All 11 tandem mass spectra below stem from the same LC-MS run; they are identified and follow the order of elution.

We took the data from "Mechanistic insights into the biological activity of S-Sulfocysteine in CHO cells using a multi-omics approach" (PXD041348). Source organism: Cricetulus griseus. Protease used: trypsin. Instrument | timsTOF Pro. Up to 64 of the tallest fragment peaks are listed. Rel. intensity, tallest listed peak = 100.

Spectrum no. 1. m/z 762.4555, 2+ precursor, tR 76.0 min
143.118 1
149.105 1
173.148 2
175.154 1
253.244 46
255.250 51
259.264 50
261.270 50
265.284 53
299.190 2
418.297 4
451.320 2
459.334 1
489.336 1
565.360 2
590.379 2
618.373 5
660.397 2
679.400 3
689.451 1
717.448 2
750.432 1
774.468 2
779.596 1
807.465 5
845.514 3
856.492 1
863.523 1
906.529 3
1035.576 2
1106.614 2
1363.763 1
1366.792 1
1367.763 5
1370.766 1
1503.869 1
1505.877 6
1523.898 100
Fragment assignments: 451.32 y(1); 565.36 y(2); 679.40 y(4); 750.43 y(5); 807.47 y(6); 906.53 y(7); 1035.58 y(8); 1106.61 y(9); 418.30 b(1); 489.34 b(2); 618.37 b(3); 717.45 b(4); 774.47 b(5); 845.51 b(6); 590.38 a(3); 689.45 a(4); 1523.90 prec
Suggested sequence: [+304.2071]-IAEVGAGGNK[+304.2071]
Certainty: 0.90
Next best: n/a
Mods: a TMTpro tag on the N-terminus and a TMTpro tag on K10
Bond coverage: 8 of 9

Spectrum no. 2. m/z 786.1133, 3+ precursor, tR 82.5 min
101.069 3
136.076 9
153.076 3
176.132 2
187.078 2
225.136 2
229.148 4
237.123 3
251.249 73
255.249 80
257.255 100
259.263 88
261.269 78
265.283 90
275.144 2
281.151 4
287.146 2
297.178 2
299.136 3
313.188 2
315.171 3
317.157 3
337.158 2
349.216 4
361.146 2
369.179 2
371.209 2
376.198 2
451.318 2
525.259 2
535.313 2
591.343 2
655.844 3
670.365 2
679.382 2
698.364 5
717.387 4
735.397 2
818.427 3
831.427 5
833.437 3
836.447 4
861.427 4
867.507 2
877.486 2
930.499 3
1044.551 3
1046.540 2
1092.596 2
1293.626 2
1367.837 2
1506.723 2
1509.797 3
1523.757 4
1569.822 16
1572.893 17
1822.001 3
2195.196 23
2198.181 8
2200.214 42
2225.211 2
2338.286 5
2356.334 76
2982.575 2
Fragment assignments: 451.32 y(1); 1367.84 y(7); 1822.00 y(10); 698.36 b(3); 861.43 b(4); 670.37 a(3); 833.44 a(4); 2356.33 prec; 101.07 imm. Q; 136.08 imm. Y
Suggested sequence: [+304.2071]-ETYYQGANLEK[+304.2071]K[+304.2071]
Certainty: 0.90
Next best: n/a
Mods: a TMTpro tag on the N-terminus, a TMTpro tag on K11 and a TMTpro tag on K12
Bond coverage: 5 of 11

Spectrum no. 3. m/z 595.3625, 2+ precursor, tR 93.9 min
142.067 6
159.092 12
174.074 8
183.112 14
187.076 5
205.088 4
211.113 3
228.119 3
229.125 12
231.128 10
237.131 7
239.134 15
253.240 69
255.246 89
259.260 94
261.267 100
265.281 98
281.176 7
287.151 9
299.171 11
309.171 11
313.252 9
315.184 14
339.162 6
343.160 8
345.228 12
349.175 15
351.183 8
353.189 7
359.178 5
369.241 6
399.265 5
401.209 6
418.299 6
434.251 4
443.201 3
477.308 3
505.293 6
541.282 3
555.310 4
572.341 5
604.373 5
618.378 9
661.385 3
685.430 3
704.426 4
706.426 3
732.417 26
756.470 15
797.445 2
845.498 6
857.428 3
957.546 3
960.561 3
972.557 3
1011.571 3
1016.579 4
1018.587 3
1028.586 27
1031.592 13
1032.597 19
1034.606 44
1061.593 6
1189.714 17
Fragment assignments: 345.23 y(3); 572.34 y(5); 685.43 y(6); 756.47 y(7); 434.25 b(1); 505.29 b(2); 618.38 b(3); 732.42 b(4); 845.50 b(5); 704.43 a(4); 1189.71 prec
Suggested sequence: [+304.2071]-EALNIIGR
Certainty: 0.90
Next best: n/a
Mods: a TMTpro tag on the N-terminus
Bond coverage: 5 of 7

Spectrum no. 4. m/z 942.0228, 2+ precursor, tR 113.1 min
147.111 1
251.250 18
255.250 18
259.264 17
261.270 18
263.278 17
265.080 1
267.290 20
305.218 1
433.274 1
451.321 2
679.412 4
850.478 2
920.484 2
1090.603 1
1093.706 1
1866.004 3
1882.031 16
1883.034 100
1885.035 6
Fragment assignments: 451.32 y(1); 679.41 y(3); 850.48 y(5); 433.27 b(1); 920.48 b(5); 1883.03 prec
Suggested sequence: [+304.2071]-QLVC[+57.0215]DLGNPMK[+304.2071]
Certainty: 0.90
Next best: n/a
Mods: a TMTpro tag on the N-terminus, carbamidomethylation on C4 and a TMTpro tag on K11
Bond coverage: 5 of 10

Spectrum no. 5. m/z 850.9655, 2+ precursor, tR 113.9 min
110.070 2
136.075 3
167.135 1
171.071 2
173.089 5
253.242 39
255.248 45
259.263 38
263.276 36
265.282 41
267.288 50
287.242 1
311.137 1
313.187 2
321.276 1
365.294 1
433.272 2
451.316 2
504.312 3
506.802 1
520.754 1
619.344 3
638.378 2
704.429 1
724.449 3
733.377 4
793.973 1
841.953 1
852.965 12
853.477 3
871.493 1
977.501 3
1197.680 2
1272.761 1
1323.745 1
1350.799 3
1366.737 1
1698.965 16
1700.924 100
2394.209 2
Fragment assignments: 451.32 y(1); 871.49 y(4); 433.27 b(1); 504.31 b(2); 619.34 b(3); 733.38 b(4); 977.50 b(6); 853.48 y(4)-H2O; 841.95 prec-H2O++; 1700.92 prec
Suggested sequence: [+304.2071]-QADNPFSWK[+304.2071]
Certainty: 0.90
Next best: n/a
Mods: a TMTpro tag on the N-terminus and a TMTpro tag on K9
Bond coverage: 7 of 8

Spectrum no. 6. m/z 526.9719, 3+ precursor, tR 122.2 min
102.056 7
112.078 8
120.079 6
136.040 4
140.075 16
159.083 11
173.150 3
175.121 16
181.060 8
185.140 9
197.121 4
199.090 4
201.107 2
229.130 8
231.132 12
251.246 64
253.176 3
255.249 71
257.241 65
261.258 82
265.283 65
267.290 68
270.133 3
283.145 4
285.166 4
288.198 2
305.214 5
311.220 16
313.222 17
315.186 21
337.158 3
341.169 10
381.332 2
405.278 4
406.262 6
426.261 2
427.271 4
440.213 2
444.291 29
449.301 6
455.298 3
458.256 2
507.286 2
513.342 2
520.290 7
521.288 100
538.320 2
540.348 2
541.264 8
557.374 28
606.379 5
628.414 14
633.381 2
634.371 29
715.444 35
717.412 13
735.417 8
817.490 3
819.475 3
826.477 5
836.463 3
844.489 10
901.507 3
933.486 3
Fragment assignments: 175.12 y(1); 288.20 y(2); 444.29 y(4); 557.37 y(5); 628.41 y(6); 715.44 y(7); 844.49 y(8); 406.26 b(1); 521.29 b(2); 634.37 b(3); 735.42 b(4); 427.27 y(4)-NH3; 540.35 y(5)-NH3; 826.48 y(8)-H2O; 717.41 b(4)-H2O; 933.49 b(6)-H2O; 606.38 a(3); 102.06 imm. E; 305.21 intact tag
Suggested sequence: [+304.2071]-TDITESALGVLR
Certainty: 0.99
Next best: n/a
Mods: a TMTpro tag on the N-terminus
Bond coverage: 10 of 11

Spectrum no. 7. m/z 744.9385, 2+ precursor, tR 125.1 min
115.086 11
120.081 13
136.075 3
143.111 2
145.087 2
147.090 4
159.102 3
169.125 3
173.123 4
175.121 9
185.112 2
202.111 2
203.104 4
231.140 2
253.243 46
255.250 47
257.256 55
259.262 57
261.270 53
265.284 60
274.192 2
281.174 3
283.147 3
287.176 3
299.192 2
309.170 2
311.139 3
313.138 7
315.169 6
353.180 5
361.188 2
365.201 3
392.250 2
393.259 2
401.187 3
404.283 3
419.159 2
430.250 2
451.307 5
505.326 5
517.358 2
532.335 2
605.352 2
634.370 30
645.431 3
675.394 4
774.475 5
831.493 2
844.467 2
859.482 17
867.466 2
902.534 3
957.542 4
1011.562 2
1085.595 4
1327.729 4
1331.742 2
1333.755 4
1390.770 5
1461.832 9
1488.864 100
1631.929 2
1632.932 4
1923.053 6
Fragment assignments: 175.12 y(1); 274.19 y(2); 844.47 y(7); 957.54 y(8); 1085.60 y(10); 404.28 b(1); 532.34 b(3); 645.43 b(4); 774.48 b(5); 902.53 b(6); 1011.56 y(9)-NH3
Suggested sequence: [+304.2071]-VGALEQLAEVR
Certainty: 0.90
Next best: n/a
Mods: a TMTpro tag on the N-terminus
Bond coverage: 7 of 10

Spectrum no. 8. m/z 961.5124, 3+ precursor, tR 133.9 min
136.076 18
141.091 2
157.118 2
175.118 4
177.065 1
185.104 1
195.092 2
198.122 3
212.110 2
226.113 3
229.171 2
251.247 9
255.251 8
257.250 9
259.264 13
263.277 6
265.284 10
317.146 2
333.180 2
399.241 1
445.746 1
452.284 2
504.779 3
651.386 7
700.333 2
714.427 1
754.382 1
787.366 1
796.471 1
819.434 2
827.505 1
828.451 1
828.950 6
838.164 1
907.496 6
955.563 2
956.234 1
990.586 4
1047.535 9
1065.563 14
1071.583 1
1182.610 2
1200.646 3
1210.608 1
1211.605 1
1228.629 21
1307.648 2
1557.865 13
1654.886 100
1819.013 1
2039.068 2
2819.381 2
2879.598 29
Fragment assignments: 175.12 y(1); 714.43 y(6); 827.51 y(7); 955.56 y(8); 1557.87 y(13); 1654.89 y(14); 452.28 b(1); 651.39 b(3); 907.50 b(5); 1065.56 b(7); 1228.63 b(8); 819.43 y(14)-NH3++; 1047.54 b(7)-H2O; 1210.61 b(8)-H2O; 1211.61 b(8)-NH3; 1307.65 b(9)-H2O; 700.33 internal PPQVYD; 136.08 imm. Y
Suggested sequence: [+304.2071]-FAQQQTGYPPQVYDQINQIAIR
Certainty: 0.90
Next best: n/a
Mods: a TMTpro tag on the N-terminus
Bond coverage: 10 of 21

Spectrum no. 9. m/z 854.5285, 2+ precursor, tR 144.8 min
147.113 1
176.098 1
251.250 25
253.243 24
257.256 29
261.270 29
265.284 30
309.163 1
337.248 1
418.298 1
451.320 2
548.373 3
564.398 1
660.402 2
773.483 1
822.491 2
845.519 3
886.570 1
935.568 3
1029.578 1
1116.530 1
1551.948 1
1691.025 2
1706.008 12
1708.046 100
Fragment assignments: 451.32 y(1); 564.40 y(2); 822.49 y(4); 935.57 y(5); 418.30 b(1); 660.40 b(4); 773.48 b(5); 886.57 b(6); 845.52 prec-H2O++; 1708.05 prec
Suggested sequence: [+304.2071]-LANGLLEELK[+304.2071]
Certainty: 0.90
Next best: n/a
Mods: a TMTpro tag on the N-terminus and a TMTpro tag on K10
Bond coverage: 6 of 9

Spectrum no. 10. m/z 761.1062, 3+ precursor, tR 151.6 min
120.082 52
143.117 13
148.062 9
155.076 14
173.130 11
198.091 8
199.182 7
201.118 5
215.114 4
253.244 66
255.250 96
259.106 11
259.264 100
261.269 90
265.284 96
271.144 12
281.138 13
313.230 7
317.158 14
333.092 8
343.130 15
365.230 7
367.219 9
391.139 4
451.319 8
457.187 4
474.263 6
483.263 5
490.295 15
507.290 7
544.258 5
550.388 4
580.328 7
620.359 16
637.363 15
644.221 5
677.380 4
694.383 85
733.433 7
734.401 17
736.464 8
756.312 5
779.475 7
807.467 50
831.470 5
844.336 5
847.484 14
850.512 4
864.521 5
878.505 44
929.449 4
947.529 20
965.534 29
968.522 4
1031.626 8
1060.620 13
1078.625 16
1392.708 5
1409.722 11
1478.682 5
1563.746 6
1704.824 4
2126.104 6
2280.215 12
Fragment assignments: 451.32 y(1); 550.39 y(2); 736.46 y(3); 864.52 y(4); 831.47 y(11)++; 620.36 b(3); 733.43 b(4); 847.48 b(5)
Suggested sequence: [+304.2071]-SDIINLTEQVQWVK[+304.2071]
Certainty: 0.90
Next best: n/a
Mods: a TMTpro tag on the N-terminus and a TMTpro tag on K14
Bond coverage: 7 of 13

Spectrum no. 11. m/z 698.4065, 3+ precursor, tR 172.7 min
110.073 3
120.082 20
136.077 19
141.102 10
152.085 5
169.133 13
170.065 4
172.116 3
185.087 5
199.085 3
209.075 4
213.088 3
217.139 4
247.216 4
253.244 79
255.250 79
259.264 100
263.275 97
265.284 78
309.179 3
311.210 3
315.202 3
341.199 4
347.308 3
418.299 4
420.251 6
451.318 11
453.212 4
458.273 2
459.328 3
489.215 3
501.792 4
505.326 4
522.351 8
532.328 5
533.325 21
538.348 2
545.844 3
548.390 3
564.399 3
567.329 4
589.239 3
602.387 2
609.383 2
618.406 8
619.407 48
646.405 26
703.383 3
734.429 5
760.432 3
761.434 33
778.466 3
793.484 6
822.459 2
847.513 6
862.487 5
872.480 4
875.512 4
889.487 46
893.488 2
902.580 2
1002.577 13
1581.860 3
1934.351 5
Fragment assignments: 451.32 y(1); 522.35 y(2); 619.41 y(3); 734.43 y(4); 847.51 y(5); 533.33 b(2); 646.41 b(3); 761.43 b(4); 889.49 b(5); 1002.58 b(6); 602.39 y(3)-NH3; 872.48 b(5)-NH3; 505.33 a(2); 618.41 a(3)
Suggested sequence: [+304.2071]-DLLDQILMLDPAK[+304.2071]
Certainty: 0.98
Next best: n/a
Mods: a TMTpro tag on the N-terminus and a TMTpro tag on K13
Bond coverage: 10 of 12